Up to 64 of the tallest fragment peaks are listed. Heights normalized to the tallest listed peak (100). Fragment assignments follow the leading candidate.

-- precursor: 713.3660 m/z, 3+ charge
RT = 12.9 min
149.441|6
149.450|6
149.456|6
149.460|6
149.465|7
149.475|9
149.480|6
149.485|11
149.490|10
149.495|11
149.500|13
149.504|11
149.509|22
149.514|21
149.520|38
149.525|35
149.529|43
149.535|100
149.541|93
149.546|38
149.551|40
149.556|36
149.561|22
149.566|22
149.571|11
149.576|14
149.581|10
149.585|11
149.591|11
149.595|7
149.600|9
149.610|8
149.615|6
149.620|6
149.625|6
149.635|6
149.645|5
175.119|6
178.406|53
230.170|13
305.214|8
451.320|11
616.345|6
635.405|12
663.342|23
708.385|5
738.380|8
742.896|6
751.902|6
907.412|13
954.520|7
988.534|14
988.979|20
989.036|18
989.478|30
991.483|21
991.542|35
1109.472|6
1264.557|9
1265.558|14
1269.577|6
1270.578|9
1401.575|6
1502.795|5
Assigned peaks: [(175.119, "y1+ +R"), (663.342, "y7+"), (907.412, "y9+ +ED"), (1109.472, "y11+ +SD"), (1401.575, "y13+ +YE"), (616.345, "b5++"), (738.380, "b7++ +ED"), (305.214, "intact tag")]
Proposed sequence: [TMTpro]-K[TMTpro]YESDEDSLGSSGR [fairly confident]
Mods: a TMTpro tag on the N-terminus and a TMTpro tag on K1; Error: -1.1 ppm; Intensity explained: 7%; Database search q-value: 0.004; Protein match: Eukaryotic elongation factor 2 kinase (EEF2K, O00418); Species: Homo sapiens; Observed mass: 2137.076 Da; Residues the ladder does not order: Y2-E3, S4-D5, E6-D7, S8-G13

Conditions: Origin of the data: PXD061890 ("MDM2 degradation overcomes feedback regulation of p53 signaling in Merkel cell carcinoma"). The sample derives from Homo sapiens. Digestion was done with trypsin. How were the spectra acquired? On Orbitrap Fusion Lumos, using HCD.